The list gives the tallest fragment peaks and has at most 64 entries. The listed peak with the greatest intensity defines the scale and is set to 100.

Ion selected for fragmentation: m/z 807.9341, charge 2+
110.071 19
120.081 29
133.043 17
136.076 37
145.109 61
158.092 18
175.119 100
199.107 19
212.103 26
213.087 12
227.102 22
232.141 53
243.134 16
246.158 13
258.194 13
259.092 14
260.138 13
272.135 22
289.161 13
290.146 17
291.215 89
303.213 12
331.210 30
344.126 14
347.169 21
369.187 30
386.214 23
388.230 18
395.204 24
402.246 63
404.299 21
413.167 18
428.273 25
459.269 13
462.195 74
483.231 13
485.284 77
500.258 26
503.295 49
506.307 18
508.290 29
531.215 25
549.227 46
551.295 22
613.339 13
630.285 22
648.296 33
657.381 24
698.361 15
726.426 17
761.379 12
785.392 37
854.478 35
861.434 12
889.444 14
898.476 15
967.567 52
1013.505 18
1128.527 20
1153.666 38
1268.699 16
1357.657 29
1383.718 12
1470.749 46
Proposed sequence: (itraq4)-SDDSVIQLLNPNR (near certain)
Modifications: an iTRAQ 4-plex tag on the N-terminus
Theoretical neutral mass: 1613.8495 Da
Mass error: +2.6 ppm
Matched intensity: 46%
Bond coverage: 12 of 12
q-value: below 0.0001
Stretches of unproven order: none
Fragment ions:
110.071 19 ?
120.081 29 ?
133.043 17 ?
136.076 37 ?
145.109 61 cleaved tag
158.092 18 y1-17
175.119 100 y1
199.107 19 ?
212.103 26 int. NP
213.087 12 ?
227.102 22 ?
232.141 53 b1
243.134 16 ?
246.158 13 ?
258.194 13 ?
259.092 14 ?
260.138 13 ?
272.135 22 y2-17
289.161 13 y2
290.146 17 ?
291.215 89 ?
303.213 12 ?
331.210 30 ?
344.126 14 ?
347.169 21 b2
369.187 30 y3-17
386.214 23 y3
388.230 18 ?
395.204 24 ?
402.246 63 ?
404.299 21 ?
413.167 18 ?
428.273 25 ?
459.269 13 ?
462.195 74 b3
483.231 13 y4-17
485.284 77 ?
500.258 26 y4
503.295 49 ?
506.307 18 ?
508.290 29 ?
531.215 25 b4-18
549.227 46 b4
551.295 22 ?
613.339 13 y5
630.285 22 b5-18
648.296 33 b5
657.381 24 ?
698.361 15 ?
726.426 17 y6
761.379 12 b6
785.392 37 ?
854.478 35 y7
861.434 12 ?
889.444 14 b7
898.476 15 ?
967.567 52 y8
1013.505 18 ?
1128.527 20 ?
1153.666 38 y10
1268.699 16 y11
1357.657 29 ?
1383.718 12 y12
1470.749 46 ?

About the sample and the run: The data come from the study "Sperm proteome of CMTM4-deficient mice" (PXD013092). Taxonomy: Mus musculus. Recorded for this sample: material: sperm; itraq mix: Cmtm4 knockout and wild type. The proteins were cleaved with trypsin. Instrument of acquisition: Q Exactive.